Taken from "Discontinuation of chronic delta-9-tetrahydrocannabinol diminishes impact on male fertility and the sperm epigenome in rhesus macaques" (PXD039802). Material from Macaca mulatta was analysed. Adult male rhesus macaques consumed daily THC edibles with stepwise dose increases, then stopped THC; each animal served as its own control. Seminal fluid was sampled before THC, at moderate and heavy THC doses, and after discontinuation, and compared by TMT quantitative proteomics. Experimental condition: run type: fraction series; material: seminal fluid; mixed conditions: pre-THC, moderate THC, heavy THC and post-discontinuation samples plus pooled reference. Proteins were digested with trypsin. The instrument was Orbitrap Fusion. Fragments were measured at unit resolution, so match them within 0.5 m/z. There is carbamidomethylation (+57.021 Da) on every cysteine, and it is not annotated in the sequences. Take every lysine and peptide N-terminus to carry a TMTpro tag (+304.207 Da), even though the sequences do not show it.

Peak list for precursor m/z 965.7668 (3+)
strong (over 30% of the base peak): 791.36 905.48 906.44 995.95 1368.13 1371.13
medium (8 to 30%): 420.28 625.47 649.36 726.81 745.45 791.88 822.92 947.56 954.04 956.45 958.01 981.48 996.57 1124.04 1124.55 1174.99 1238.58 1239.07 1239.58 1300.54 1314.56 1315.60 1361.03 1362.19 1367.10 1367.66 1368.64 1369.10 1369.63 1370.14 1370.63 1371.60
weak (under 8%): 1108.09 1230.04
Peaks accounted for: 745.45 y(6); 905.48 y(7); 726.81 y(9)++; 791.88 y(10)++; 958.01 y(13)++; 1124.04 y(16)++; 1238.58 y(18)++; 420.28 b(1); 649.36 b(3); 981.48 b(6); 1314.56 b(9); 995.95 b(12)++; 1174.99 b(15)++; 1361.03 b(18)++; 906.44 y(7) isotope; 1315.60 b(9) isotope
Ranking:
* DNDCGDMSDEKDCPTQPFR: very high
PTMs: only the fixed ones; Elemental formula: C105[13C]14H185N29[15N]4O44S3; Mass error: +0.7 ppm; Matched intensity: 48%; Cleavages seen: 9 of 18; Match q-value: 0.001; Precursor neutral mass: 2894.279 Da